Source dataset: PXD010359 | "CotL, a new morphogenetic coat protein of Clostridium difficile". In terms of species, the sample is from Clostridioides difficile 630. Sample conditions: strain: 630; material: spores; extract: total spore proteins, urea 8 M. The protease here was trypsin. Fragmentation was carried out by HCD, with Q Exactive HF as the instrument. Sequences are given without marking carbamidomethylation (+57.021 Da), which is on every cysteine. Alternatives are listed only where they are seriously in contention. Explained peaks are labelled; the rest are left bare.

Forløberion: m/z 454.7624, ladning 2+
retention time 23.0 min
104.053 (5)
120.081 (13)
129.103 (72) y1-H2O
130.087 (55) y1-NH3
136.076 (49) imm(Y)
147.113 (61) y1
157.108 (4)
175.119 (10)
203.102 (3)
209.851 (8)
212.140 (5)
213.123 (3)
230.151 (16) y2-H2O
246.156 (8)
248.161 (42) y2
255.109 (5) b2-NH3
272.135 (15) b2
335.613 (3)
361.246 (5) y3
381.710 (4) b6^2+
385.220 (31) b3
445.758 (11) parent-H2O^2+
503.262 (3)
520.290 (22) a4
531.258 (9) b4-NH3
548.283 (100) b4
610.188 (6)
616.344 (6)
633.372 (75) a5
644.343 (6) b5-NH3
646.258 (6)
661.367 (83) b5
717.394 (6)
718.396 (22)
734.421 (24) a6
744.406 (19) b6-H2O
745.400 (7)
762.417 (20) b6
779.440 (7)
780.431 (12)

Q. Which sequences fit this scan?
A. RDIYLTK (0.99)

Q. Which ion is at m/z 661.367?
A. You are looking at b5 at m/z 661.367, which corresponds to the first 5 residues (RDIYL), charge 1+.